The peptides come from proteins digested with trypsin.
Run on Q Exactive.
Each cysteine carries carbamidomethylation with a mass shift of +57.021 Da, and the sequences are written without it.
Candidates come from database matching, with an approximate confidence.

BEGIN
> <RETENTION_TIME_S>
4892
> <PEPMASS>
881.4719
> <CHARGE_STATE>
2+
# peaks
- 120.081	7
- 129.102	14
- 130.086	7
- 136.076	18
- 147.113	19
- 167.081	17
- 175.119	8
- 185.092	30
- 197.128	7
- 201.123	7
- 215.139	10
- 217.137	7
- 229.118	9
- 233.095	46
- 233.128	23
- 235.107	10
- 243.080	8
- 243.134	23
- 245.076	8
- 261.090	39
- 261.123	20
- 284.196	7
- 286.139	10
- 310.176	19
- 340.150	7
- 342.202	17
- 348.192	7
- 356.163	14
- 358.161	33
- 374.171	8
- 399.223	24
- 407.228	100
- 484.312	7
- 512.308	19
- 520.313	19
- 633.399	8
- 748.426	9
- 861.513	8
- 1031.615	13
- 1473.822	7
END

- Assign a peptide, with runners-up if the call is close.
  EMLEDLGLIDLLPYK
Posterior probability: 0.99

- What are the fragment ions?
  129.102 y1-H2O
130.086 y1-NH3
136.076 Y immonium
147.113 y1
201.123 internal DL-CO
215.139 internal LE-CO
229.118 internal DL
233.095 a2
233.128 internal PY-CO
243.080 b2-H2O
243.134 internal LE
245.076 internal ED
261.090 b2
261.123 internal PY
284.196 internal LGL
286.139 internal DLG
310.176 y2
340.150 internal LED-H2O
342.202 internal LID
356.163 b3-H2O
358.161 internal LED
374.171 b3
399.223 internal DLGL
407.228 y3
520.313 y4
633.399 y5
748.426 y6
861.513 y7
1031.615 y9

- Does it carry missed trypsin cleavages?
  The peptide contains none.

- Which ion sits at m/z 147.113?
  The identity of the m/z 147.113 peak is y1: the last residue (K), charge 1+.

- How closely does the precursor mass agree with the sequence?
  By calculation the m/z is 881.4708, which means an error of +1.3 ppm.